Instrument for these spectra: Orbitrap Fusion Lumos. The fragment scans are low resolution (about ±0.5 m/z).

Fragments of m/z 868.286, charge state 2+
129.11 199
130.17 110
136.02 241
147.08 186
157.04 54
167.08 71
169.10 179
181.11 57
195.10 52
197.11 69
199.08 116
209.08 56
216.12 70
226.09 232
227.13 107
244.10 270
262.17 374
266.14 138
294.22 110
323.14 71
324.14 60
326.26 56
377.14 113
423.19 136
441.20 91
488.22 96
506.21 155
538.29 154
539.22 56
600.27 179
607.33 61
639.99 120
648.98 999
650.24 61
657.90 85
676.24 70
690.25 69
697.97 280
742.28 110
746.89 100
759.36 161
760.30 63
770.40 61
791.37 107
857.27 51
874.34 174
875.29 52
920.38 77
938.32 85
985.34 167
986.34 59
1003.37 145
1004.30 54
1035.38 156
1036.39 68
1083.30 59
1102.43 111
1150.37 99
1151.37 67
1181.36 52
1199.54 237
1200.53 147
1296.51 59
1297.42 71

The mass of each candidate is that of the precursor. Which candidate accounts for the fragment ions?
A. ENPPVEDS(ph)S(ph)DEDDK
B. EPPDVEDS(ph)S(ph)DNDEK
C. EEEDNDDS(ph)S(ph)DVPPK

A: ENPPVEDS(ph)S(ph)DEDDK. Looking at matched b and y ions, we get 9 for A, 6 for B and 5 for C.

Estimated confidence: confident, 99%
Interpreted peaks: 129.11 -> y1-H2O, 147.08 -> y1, 216.12 -> a2, 226.09 -> b2-H2O, 244.10 -> b2, 262.17 -> y2, 323.14 -> b3-H2O, 377.14 -> y3, 488.22 -> y4-H2O, 506.21 -> y4, 600.27 -> y9(2+), 690.25 -> y6-H3PO4, 697.97 -> y12-H3PO4(2+) or y11(2+), 746.89 -> y12(2+), 857.27 -> y7-H3PO4, 920.38 -> a8, 1181.36 -> y9-H2O, 1297.42 -> y11-H3PO4